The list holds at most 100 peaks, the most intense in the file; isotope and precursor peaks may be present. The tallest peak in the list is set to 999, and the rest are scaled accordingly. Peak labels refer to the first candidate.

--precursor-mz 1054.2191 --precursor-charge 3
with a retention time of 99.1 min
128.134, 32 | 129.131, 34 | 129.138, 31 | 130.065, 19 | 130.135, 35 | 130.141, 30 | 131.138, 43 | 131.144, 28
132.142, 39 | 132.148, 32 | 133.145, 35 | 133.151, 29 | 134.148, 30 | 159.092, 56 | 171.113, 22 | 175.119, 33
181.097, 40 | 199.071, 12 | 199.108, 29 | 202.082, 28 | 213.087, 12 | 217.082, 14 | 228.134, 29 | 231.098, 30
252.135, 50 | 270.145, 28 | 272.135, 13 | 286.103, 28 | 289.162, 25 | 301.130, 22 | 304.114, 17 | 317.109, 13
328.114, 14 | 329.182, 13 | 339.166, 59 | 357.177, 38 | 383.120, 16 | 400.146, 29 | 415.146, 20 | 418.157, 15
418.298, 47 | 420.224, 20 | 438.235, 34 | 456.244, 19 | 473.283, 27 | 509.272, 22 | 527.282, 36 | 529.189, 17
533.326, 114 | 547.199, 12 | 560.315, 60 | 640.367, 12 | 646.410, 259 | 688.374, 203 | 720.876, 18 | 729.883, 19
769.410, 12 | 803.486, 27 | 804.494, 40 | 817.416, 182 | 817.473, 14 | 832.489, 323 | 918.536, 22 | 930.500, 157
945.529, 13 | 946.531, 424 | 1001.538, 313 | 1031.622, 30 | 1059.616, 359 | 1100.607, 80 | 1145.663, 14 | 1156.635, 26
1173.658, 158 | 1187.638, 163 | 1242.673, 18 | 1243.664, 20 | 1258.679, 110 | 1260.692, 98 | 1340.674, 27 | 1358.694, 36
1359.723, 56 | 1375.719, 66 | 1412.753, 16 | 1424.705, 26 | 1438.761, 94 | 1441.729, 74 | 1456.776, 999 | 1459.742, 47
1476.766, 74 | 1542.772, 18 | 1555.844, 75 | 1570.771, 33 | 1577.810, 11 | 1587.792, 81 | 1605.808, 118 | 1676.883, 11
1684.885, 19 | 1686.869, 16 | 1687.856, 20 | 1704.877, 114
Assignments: 175.12 [y1]; 289.16 [y2]; 473.28 [y4]; 560.32 [y5]; 688.37 [y7]; 817.42 [y8]; 930.50 [y9]; 1001.54 [y10]; 1100.61 [y11]; 1187.64 [y12]; 1258.68 [y13]; 1359.72 [y14]; 1456.78 [y15]; 1555.84 [y16]; 1684.89 [y17]; 418.30 [b1]; 533.33 [b2]; 646.41 [b3]; 832.49 [b4]; 946.53 [b5]; 1059.62 [b6]; 1173.66 [b7]; 1260.69 [b8]; 1375.72 [b9]; 1476.77 [b10]; 1605.81 [b11]; 1704.88 [b12]; 272.14 [y2-NH3]; 1438.76 [y15-H2O]; 1156.64 [b7-NH3]; 1242.67 [b8-H2O]; 1243.66 [b8-NH3]; 1358.69 [b9-NH3]; 1459.74 [b10-NH3]; 1587.79 [b11-H2O]; 1686.87 [b12-H2O]; 1687.86 [b12-NH3]; 804.49 [a4]; 918.54 [a5]; 1031.62 [a6]; 1145.66 [a7]; 1577.81 [a11]; 1676.88 [a12]; 171.11 [internal VA]; 181.10 [internal PT-H2O]; 199.07 [internal DT-H2O]; 199.11 [internal PT]; 202.08 [internal NS]; 213.09 [internal TE-H2O]; 217.08 [internal DT]; 228.13 [internal NL]; 231.10 [internal TE]; 252.14 [internal PTA-H2O]; 270.15 [internal PTA]; 286.10 [internal SDT-H2O]; 301.13 [internal WN]; 304.11 [internal SDT]; 317.11 [internal NSD]; 329.18 [internal ASVA]; 357.18 [internal PTAS]; 418.16 [internal NSDT]; 456.24 [internal PTASV]; 527.28 [internal PTASVA]; 159.09 [Imm-W]; 128.13 [reporter ion]; 129.13 [reporter ion]; 129.14 [reporter ion]; 130.14 [reporter ion]; 130.14 [reporter ion]; 131.14 [reporter ion]; 131.14 [reporter ion]; 132.14 [reporter ion]; 132.15 [reporter ion]; 133.15 [reporter ion]; 133.15 [reporter ion]; 134.15 [reporter ion]
Potential peptides:
1. (tmtpro)-LDLWNLNSDTEVPTASVAIEGASALNR - 0.99
Calculated mass: 3159.6373 Da
Precursor error: -0.6 ppm
Matched intensity: 91%
Bond coverage: 24 of 26
Measured neutral mass: 3159.635 Da
Residues the ladder does not order: G21-A22, A24-L25

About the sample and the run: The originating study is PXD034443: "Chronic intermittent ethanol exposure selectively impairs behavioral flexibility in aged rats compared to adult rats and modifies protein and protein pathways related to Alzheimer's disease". Organism of origin: Rattus norvegicus. Recorded for this sample: material: hippocampus; time: aged (70 weeks old at start); tmt mix: ethanol gavage and water gavage rats; fraction: 4. Digested with trypsin. Spectra were acquired on Q Exactive HF.